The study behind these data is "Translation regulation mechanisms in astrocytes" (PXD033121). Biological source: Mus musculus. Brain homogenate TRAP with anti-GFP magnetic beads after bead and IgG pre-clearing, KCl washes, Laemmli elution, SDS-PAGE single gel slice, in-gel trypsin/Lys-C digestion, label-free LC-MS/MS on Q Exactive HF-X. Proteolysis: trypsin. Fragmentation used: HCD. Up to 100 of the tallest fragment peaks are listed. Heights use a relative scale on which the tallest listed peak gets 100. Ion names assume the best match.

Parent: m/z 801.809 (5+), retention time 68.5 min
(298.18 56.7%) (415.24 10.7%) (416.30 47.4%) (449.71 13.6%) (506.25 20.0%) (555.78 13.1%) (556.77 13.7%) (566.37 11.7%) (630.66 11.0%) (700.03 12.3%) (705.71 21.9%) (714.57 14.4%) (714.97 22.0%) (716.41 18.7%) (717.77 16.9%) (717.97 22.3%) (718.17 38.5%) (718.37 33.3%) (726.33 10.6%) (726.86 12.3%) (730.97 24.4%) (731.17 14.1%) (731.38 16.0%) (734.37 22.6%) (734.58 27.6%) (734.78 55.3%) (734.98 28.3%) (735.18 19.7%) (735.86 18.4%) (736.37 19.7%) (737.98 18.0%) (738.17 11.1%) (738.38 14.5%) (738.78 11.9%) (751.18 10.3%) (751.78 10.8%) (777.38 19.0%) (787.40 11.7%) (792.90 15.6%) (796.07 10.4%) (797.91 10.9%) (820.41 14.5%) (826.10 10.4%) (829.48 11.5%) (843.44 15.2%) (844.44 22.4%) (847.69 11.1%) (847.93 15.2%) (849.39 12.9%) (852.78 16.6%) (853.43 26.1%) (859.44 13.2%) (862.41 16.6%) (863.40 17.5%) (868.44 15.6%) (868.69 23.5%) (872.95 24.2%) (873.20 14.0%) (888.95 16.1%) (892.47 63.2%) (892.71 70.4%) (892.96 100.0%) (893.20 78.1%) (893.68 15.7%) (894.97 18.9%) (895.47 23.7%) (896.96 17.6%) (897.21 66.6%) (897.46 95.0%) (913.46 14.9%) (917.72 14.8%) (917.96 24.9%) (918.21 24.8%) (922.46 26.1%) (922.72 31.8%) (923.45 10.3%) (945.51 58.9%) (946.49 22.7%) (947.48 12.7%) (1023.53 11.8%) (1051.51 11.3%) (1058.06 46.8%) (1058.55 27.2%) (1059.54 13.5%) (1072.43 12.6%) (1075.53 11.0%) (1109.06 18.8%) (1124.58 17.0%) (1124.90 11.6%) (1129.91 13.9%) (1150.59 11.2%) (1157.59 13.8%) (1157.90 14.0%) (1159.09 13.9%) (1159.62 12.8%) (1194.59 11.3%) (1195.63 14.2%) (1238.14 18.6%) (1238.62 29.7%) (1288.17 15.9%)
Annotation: y3 +LRK = 416.30 | y6 +NAD = 716.41 | y7 +L = 829.48 | y7^2+ = 415.24 | y14^2+ = 844.44 | y15^2+ +T = 894.97 | y16^2+ +T = 945.51 | y16^3+ = 630.66 | y33^5+ = 738.78 | b7 = 734.37 | b8 +D = 849.39 | b21^2+ = 1109.06 | b29^3+ = 1059.54 | y19-H2O^2+ = 1058.06 | y19-NH3^2+ = 1058.55 | y22-H2O^2+ = 1238.14 | y22-NH3^2+ = 1238.62 | b3-H2O = 298.18 | y15^2+ iso1 = 895.47
Interpretation: LTTPTYGDLNHLVSATM(+57.02)SGVTTC(+57.02)LRFPGQLNADLRK
Confidence in the match: long shot
Next best: LTTPTYGDLNH(+57.02)LVSATMSGVTTC(+57.02)LRFPGQLNADLRK (long shot)
Precursor neutral mass: 4004.009 Da